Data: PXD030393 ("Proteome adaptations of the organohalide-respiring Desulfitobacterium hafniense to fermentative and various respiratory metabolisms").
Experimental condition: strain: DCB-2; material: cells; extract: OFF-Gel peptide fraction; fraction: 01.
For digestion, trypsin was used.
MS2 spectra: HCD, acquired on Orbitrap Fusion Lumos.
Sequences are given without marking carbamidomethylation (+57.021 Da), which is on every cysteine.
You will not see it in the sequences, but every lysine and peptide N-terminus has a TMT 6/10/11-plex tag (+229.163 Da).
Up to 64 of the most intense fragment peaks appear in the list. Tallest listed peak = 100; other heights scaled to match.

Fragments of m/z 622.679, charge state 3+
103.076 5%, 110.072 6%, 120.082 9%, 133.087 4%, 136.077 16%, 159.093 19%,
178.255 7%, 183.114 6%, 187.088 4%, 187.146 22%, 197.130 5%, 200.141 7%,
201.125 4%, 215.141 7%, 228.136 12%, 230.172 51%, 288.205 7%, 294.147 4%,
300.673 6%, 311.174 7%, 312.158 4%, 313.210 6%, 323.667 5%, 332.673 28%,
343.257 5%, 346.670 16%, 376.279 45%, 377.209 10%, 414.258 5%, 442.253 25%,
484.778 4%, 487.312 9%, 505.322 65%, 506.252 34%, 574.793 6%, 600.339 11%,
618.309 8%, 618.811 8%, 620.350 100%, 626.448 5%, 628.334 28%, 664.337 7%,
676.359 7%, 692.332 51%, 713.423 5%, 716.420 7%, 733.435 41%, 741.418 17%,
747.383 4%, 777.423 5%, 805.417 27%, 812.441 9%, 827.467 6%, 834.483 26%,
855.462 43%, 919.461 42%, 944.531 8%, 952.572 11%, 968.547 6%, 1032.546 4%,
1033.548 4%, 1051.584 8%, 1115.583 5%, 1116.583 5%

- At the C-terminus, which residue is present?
  That is lysine (K).

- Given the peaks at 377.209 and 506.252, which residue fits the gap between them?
  Between the peaks lies a gap of 129.043, matching glutamate (E), for which the residue mass is 129.043.

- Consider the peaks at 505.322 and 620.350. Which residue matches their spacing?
  Subtraction gives 115.028, which matches the residue mass of aspartate (D) (115.027).

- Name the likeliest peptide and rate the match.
  #1 M(ox)EWLNLTIDEK - firm, 99%

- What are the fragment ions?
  {"W immonium": 159.09, "internal LT-CO": 187.15, "internal LT-H2O": 197.13, "internal LN-CO": 200.14, "internal LT": 215.14, "internal LN": 228.14, "cleaved tag": 230.17, "y1": 376.28, "b1": 377.21, "b2-CH4SO": 442.25, "y2-H2O": 487.31, "y2": 505.32, "b2": 506.25, "y3": 620.35, "b3-CH4SO": 628.33, "a3": 664.34, "b3": 692.33, "y4": 733.44, "b4-CH4SO": 741.42, "a4": 777.42, "b4": 805.42, "y5": 834.48, "b5-CH4SO": 855.46, "b5": 919.46, "b6-CH4SO": 968.55, "b6": 1032.55, "b6 isotope": 1033.55, "b7-H2O": 1115.58, "b7-H2O isotope": 1116.58}

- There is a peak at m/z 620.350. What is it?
  The ion at m/z 620.350 is y3, corresponding to the last 3 residues (DEK), charge 1+.

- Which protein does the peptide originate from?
  Formate dehydrogenase, alpha subunit (Dhaf_1398, B8FNS9), residues 1 to 11.

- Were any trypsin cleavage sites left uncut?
  The peptide contains none.